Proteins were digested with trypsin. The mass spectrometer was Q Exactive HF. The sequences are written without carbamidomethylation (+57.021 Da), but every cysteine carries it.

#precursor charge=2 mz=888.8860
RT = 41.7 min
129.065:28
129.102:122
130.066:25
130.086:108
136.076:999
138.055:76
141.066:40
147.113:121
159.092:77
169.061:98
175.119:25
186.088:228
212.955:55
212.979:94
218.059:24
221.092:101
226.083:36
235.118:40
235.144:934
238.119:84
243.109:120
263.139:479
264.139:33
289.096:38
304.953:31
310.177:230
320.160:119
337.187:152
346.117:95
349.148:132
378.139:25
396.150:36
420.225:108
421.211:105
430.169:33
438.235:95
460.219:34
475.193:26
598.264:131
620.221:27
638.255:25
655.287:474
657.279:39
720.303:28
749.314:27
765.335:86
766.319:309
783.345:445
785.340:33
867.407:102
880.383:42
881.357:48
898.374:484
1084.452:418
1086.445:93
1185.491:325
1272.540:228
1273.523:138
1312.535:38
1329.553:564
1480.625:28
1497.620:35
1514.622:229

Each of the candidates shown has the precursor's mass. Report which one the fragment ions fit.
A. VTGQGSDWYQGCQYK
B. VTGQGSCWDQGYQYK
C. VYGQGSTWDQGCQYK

Result: C, VYGQGSTWDQGCQYK. Matched ions (b and y): 6 for A, 3 for B and 14 for C.

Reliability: 0.99
Peak labels: 136.08 Imm-Y | 235.14 a2 | 1329.55 y11 | 898.37 y7 | 263.14 b2 | 655.29 y5 | 783.35 y6 | 1084.45 y8 | 1185.49 y9 | 766.32 y6-NH3 | 310.18 y2 | 1514.62 y13 | 186.09 int. GQ | 1272.54 y10 | 349.15 int. YGQ | 598.26 y4 | 129.10 y1-H2O | 147.11 y1 | 243.11 int. GQG | 320.16 b3 | 420.23 y3-H2O | 130.09 y1-NH3 | 421.21 y3-NH3 | 221.09 int. YG | 346.12 int. QGC | 438.24 y3 | 159.09 Imm-W | 289.10 int. CQ | 1312.54 y11-NH3 | 430.17 int. WDQ | 720.30 y12-H2O++ | 638.26 y5-NH3 | 218.06 int. GC